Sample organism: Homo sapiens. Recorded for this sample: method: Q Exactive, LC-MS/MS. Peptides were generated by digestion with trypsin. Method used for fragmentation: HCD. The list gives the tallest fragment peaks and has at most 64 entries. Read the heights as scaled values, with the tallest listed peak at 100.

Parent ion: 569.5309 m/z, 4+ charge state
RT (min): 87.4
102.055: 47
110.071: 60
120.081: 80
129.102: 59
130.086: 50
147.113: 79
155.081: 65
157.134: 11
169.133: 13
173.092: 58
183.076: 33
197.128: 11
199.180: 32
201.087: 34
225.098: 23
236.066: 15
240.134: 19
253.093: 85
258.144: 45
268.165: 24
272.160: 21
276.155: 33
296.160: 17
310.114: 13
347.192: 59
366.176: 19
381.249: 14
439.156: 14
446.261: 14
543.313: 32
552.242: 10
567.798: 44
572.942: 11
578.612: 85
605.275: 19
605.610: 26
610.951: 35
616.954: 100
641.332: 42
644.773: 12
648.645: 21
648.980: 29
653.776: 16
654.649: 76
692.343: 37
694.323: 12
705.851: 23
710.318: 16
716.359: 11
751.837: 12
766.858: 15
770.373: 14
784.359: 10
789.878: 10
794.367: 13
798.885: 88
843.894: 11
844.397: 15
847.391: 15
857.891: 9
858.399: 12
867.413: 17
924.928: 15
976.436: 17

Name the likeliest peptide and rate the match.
{"EALIDHGEEFSGRGSFPVAEK": "secure"}

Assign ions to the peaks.
147.113	y(1) +K
276.155	y(2) +E
347.192	y(3) +A
446.261	y(4) +V
543.313	y(5) +P
272.160	y(5)^2
567.798	y(11)^2
641.332	y(12)^2 +F
705.851	y(13)^2 +E
770.373	y(14)^2 +E
798.885	y(15)^2 +G
867.413	y(16)^2 +H
578.612	y(16)^3
924.928	y(17)^2 +D
616.954	y(17)^3
654.649	y(18)^3 +I
692.343	y(19)^3 +L
201.087	b(2) +EA
129.102	y(1)-H2O
130.086	y(1)-NH3
258.144	y(2)-H2O
789.878	y(15)-H2O^2
183.076	b(2)-H2O
296.160	b(3)-H2O
847.391	b(8)-H2O
976.436	b(9)-H2O
784.359	b(15)-H2O^2
857.891	b(16)-H2O^2
102.055	a(1)
173.092	a(2)
169.133	PV-CO internal
197.128	PV internal
225.098	DH-CO internal
253.093	DH internal
268.165	PVA internal
310.114	DHG internal
366.176	IDH internal
439.156	DHGE internal
110.071	immonium H
120.081	immonium F
858.399	b(16)-H2O^2 13C

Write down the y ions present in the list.
y1, y2, y3, y4, y5, y11, y12, y13, y14, y15, y16, y17, y18 and y19.

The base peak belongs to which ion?
m/z 616.954 is assigned as y(17)^3, that is, the last 17 residues (DHGEEFSGRGSFPVAEK), charge 3+.